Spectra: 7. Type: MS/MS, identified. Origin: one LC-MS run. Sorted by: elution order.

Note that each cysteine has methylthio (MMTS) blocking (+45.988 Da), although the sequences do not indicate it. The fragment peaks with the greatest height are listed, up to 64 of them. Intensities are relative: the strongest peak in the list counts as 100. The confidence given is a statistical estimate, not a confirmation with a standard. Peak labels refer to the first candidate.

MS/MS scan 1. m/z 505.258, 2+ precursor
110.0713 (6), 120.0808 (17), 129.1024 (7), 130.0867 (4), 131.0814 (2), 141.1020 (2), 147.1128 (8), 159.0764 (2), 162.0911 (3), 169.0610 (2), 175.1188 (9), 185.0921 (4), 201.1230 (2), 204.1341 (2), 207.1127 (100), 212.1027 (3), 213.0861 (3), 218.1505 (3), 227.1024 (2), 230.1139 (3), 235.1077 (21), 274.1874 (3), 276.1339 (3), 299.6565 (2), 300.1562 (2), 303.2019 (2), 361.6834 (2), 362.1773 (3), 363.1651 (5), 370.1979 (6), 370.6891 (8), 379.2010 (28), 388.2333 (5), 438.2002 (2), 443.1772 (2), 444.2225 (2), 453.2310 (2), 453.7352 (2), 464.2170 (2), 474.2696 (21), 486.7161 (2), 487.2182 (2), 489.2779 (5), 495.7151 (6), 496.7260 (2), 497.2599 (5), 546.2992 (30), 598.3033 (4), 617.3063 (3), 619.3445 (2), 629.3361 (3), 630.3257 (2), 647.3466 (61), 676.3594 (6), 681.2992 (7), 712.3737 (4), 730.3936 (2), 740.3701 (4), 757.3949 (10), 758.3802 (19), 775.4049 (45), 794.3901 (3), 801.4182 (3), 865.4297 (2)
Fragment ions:
* 175.12 = y1 +R
* 274.19 = y2 +V
* 388.23 = y3 +N
* 489.28 = y4 +T
* 546.30 = y5 +G
* 647.35 = y6 +T
* 775.40 = y7 +Q
* 235.11 = b2 +SF
* 363.17 = b3 +Q
* 464.22 = b4 +T
* 629.34 = y6-H2O
* 630.33 = y6-NH3
* 757.39 = y7-H2O
* 758.38 = y7-NH3
* 379.20 = y7-H2O 2+
* 453.23 = y8-NH3 2+
* 207.11 = a2
* 131.08 = TG-CO internal
* 159.08 = TG internal
* 212.10 = QT-H2O internal
* 230.11 = QT internal
* 276.13 = FQ internal
* 120.08 = imm(F)
Candidate peptides: {"SFQTGTNVR": 0.99}
PTMs: none; Monoisotopic mass: 1008.4989 Da; Protein match: SEC24 homolog A, COPII coat complex component (Sec24a, D3ZZA8); Protein positions: 907-915; Observed mass: 1008.501 Da

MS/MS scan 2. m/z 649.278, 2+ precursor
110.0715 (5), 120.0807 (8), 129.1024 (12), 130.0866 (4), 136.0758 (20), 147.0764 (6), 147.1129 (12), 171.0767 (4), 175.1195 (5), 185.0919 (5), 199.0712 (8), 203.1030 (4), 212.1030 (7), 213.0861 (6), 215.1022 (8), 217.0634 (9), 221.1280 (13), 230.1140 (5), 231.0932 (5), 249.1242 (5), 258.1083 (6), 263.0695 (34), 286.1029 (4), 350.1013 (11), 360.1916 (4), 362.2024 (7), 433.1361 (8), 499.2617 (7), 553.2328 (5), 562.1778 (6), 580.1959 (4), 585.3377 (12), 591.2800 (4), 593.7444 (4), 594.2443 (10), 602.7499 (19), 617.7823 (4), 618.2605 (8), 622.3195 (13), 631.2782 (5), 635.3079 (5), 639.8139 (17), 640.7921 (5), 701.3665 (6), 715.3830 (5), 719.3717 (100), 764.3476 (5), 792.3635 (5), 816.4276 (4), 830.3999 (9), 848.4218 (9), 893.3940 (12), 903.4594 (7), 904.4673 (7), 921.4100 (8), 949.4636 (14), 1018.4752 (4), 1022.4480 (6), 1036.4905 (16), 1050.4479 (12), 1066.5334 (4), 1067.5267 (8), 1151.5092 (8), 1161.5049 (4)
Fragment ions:
* 147.11 = y1 +K
* 635.31 = y5
* 764.35 = y6 +E
* 893.39 = y7 +E
* 129.10 = y1-H2O
* 130.09 = y1-NH3
* 258.11 = b3-H2O
* 147.08 = a2
Candidate peptides: {"SSTEEEMEVEK": 0.90}
PTMs: none; Monoisotopic mass: 1296.5391 Da; Protein match: Golgin B1 (Golgb1, G3V6A8); Protein positions: 136-146; Observed mass: 1296.541 Da
Likely also present: M(ox)DSTEPPYSQK, charge 2, m/z 649.78; its peaks: b2 263.07, b3 350.10, y3 362.20, b5 580.20, y5 622.32, y6 719.37, y7 848.42, y8 949.46, y9 1036.49

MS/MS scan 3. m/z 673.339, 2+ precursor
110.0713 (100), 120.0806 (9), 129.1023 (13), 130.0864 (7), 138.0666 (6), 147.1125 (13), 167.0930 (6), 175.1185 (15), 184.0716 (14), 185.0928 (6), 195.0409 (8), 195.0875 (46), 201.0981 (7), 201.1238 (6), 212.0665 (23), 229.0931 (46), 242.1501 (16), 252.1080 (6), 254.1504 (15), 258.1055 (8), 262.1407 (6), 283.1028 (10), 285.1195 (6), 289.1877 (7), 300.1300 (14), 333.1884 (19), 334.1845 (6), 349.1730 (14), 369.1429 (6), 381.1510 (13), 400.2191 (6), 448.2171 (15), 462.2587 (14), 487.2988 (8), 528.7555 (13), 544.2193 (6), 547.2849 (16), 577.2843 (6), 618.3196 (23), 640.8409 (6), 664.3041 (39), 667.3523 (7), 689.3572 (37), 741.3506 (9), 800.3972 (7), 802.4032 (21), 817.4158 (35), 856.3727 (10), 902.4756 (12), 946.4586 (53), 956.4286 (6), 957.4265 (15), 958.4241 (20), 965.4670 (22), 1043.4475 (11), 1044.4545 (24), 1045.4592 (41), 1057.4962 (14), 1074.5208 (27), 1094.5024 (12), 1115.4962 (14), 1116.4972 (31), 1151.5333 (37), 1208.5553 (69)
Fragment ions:
* 175.12 = y1 +R
* 333.19 = y3 +GT
* 448.22 = y4 +D
* 547.28 = y5 +V
* 618.32 = y6 +A
* 689.36 = y7 +A
* 817.42 = y8 +Q
* 946.46 = y9 +E
* 1074.52 = y10 +Q
* 400.22 = b4
* 800.40 = y8-NH3
* 1057.50 = y10-NH3
* 528.76 = y10-H2O 2+
* 254.15 = b3-H2O
* 242.15 = AAV internal
Candidate peptides: {"ASIQEQAAVDGTR": 0.99}
PTMs: none; Monoisotopic mass: 1344.6634 Da; Observed mass: 1344.663 Da
Likely also present: NNASTDYDLSDK, charge 2, m/z 671.80; its peaks: y1 147.11, b2 229.09, y2 262.14, b3 300.13, y3 349.17, y4 462.26, y5 577.28, y9 1043.45

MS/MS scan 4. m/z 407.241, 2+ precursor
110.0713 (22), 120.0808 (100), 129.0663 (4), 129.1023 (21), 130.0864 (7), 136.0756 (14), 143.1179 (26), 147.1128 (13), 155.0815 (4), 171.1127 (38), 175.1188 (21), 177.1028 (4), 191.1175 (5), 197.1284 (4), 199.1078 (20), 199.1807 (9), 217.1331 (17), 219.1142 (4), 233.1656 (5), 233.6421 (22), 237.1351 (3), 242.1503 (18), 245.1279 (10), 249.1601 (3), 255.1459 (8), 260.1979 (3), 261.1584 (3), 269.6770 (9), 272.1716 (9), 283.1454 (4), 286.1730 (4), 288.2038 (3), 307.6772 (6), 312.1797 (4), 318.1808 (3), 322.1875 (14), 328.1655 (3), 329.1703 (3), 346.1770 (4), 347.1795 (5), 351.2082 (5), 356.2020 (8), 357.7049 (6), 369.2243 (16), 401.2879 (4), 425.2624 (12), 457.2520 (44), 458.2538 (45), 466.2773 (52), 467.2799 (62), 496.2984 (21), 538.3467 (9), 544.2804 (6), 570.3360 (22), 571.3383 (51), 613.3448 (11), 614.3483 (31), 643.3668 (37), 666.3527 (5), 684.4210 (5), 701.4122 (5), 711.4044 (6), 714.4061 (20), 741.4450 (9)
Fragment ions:
* 175.12 = y1 +R
* 312.18 = y2 +H
* 425.26 = y3 +L
* 496.30 = y4 +A
* 643.37 = y5 +F
* 322.19 = y5 2+
* 714.41 = y6 +A
* 357.70 = y6 2+
* 171.11 = b2 +VA
* 318.18 = b3 +F
* 143.12 = a2
* 110.07 = imm(H)
* 120.08 = imm(F)
Candidate peptides: {"VAFALHR": 0.99}
PTMs: none; Monoisotopic mass: 812.4657 Da; Observed mass: 812.467 Da

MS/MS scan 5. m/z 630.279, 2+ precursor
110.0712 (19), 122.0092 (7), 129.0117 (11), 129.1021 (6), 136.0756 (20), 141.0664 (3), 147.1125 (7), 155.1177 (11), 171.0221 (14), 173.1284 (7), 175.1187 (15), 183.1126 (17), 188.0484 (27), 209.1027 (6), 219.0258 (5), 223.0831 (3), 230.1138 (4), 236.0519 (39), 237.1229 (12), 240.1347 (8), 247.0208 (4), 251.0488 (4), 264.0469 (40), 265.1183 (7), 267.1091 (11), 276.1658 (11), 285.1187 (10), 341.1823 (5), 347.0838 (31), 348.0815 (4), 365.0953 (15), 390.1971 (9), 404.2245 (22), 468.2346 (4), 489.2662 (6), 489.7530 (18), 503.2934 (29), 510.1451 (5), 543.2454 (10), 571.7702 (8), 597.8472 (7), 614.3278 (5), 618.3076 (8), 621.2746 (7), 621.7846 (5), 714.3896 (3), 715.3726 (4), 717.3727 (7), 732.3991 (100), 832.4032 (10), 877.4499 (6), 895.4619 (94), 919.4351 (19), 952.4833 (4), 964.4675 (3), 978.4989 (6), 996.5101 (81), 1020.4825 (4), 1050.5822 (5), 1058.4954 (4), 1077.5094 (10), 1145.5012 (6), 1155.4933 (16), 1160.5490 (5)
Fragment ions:
* 175.12 = y1 +R
* 276.17 = y2 +T
* 404.22 = y3 +Q
* 503.29 = y4 +V
* 732.40 = y6 +TQ
* 895.46 = y7 +Y
* 996.51 = y8 +T
* 1145.50 = y9 +C
* 264.05 = b2 +NC
* 365.10 = b3 +T
* 614.33 = y5-NH3
* 714.39 = y6-H2O
* 715.37 = y6-NH3
* 877.45 = y7-H2O
* 978.50 = y8-H2O
* 489.75 = y8-H2O 2+
* 247.02 = b2-NH3
* 347.08 = b3-H2O
* 510.15 = b4-H2O
* 236.05 = a2
* 621.27 = precursor-H2O 2+
* 230.11 = TQ internal
* 237.12 = TY-CO internal
* 265.12 = TY internal
* 136.08 = imm(Y)
Candidate peptides: {"NCTYTQVQTR": 0.99}
PTMs: only the fixed ones; Monoisotopic mass: 1258.5434 Da; Observed mass: 1258.543 Da

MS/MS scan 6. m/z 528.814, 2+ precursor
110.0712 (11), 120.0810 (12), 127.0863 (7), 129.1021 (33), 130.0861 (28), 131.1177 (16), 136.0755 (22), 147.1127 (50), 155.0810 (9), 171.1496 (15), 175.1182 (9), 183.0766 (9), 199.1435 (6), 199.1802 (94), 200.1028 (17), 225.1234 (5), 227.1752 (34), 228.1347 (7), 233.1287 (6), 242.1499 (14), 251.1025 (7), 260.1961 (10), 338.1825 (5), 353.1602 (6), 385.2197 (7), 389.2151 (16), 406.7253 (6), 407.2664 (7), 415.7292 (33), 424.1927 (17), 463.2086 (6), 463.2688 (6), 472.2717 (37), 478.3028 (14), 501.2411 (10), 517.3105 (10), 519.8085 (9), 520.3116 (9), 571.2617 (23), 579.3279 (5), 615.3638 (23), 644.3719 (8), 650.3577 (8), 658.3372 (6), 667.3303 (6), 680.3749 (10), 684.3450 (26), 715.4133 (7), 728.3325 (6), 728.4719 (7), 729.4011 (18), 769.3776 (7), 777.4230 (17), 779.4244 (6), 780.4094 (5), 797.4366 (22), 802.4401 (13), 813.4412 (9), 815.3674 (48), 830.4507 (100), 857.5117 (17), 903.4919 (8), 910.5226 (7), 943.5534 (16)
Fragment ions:
* 147.11 = y1 +K
* 260.20 = y2 +I
* 407.27 = y3 +F
* 478.30 = y4 +A
* 615.36 = y5 +H
* 729.40 = y6 +N
* 830.45 = y7 +T
* 415.73 = y7 2+
* 943.55 = y8 +L
* 472.27 = y8 2+
* 227.18 = b2 +LL
* 579.33 = b5 +TNH
* 650.36 = b6 +A
* 797.44 = b7 +F
* 910.52 = b8 +I
* 129.10 = y1-H2O
* 130.09 = y1-NH3
* 813.44 = y7-NH3
* 406.73 = y7-H2O 2+
* 463.27 = y8-H2O 2+
* 779.42 = b7-H2O
* 780.41 = b7-NH3
* 199.18 = a2
* 519.81 = precursor-H2O 2+
* 424.19 = TNHA internal
* 110.07 = imm(H)
* 120.08 = imm(F)
* 520.31 = precursor-H2O 2+ isotope
Candidate peptides: {"LLTNHAFIK": 0.99}
PTMs: none; Monoisotopic mass: 1055.6128 Da; Protein match: Dual specificity mitogen-activated protein kinase kinase 2 (Map2k2, P36506); Protein positions: 362-370; Observed mass: 1055.613 Da

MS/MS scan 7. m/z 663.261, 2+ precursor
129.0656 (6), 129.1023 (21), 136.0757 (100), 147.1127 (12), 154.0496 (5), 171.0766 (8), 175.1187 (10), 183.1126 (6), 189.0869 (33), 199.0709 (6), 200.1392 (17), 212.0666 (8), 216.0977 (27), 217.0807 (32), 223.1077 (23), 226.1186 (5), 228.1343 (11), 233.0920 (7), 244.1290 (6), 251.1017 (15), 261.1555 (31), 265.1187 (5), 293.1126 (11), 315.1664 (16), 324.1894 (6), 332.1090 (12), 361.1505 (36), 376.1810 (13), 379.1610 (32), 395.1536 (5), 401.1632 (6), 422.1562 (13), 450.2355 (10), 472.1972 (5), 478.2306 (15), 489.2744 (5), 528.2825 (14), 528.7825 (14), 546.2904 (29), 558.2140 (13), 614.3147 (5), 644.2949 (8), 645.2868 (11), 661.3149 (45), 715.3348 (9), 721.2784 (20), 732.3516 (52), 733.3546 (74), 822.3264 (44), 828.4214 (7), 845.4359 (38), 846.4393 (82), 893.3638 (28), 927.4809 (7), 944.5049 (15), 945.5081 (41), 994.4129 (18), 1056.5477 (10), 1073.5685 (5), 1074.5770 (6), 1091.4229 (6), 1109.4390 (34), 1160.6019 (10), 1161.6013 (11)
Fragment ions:
* 175.12 = y1 +R
* 395.15 = y3 +CA
* 558.21 = y4 +Y
* 721.28 = y5 +Y
* 822.33 = y6 +T
* 893.36 = y7 +A
* 994.41 = y8 +T
* 1109.44 = y9 +D
* 217.08 = b2 +SE
* 332.11 = b3 +D
* 1091.42 = y9-H2O
* 199.07 = b2-H2O
* 189.09 = a2
* 136.08 = imm(Y)
Candidate peptides: {"SEDTATYYCAR": 0.99}
PTMs: only the fixed ones; Monoisotopic mass: 1324.5064 Da; Observed mass: 1324.507 Da

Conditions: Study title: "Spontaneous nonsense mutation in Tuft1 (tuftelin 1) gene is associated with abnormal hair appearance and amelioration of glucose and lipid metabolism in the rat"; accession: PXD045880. Species of origin: Rattus norvegicus. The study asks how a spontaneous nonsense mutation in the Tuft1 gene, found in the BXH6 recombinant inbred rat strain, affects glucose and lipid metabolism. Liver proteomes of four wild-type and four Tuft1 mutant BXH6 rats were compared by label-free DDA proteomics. Sample details: strain: BXH6 recombinant inbred; material: liver; genotype: Tuft1 nonsense mutant. The protein sample was treated with trypsin for digestion. Tandem mass spectra were obtained on Orbitrap Exploris 480 by means of HCD fragmentation.